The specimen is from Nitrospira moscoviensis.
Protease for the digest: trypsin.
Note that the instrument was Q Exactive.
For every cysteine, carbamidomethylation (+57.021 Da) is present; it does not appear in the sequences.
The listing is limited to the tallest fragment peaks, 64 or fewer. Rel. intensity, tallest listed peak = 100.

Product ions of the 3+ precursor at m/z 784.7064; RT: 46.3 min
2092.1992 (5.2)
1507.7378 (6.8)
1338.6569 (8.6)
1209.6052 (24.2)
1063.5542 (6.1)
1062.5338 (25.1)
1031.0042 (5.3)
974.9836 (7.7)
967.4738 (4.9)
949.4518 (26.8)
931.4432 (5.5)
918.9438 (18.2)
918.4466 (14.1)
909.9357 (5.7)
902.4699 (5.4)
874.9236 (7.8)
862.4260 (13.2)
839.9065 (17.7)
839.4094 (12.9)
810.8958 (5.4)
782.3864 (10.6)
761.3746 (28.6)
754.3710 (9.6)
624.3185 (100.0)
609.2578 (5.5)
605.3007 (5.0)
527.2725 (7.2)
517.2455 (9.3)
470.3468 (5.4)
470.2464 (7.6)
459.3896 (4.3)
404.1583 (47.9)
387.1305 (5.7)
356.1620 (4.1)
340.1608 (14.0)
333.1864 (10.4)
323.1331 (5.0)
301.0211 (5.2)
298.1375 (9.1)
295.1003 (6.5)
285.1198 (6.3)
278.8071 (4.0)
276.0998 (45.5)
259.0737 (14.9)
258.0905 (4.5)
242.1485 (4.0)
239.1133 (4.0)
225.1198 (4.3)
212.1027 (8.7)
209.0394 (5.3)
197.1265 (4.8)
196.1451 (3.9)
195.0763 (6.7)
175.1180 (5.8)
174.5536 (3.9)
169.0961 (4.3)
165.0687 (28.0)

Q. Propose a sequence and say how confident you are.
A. M[+15.9949]QQLSAGGGPAEFLSTHPGHGTR [99%]

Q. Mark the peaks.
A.
169.0961	internal-PA
175.1180	y(1)
212.1027	b(2)-CH4SO
239.1133	internal-TH
242.1485	internal-QL
258.0905	b(2)-H2O
259.0737	b(2)-NH3
276.0998	b(2)
298.1375	internal-PAE
333.1864	y(3)
340.1608	b(3)-CH4SO
387.1305	b(3)-NH3
404.1583	b(3)
470.2464	y(4)
517.2455	b(4)
527.2725	y(5)
605.3007	y(11)(2+)
624.3185	y(6)
761.3746	y(7)
782.3864	y(15)(2+)
810.8958	y(16)(2+)
839.4094	y(17)(2+)
839.9065	y(17)(2+)+i
862.4260	y(8)
874.9236	y(18)(2+)
909.9357	y(19)-NH3(2+)
918.4466	y(19)(2+)
918.9438	y(19)(2+)+i
931.4432	y(9)-H2O
949.4518	y(9)
974.9836	y(20)(2+)
1062.5338	y(10)
1209.6052	y(11)
1338.6569	y(12)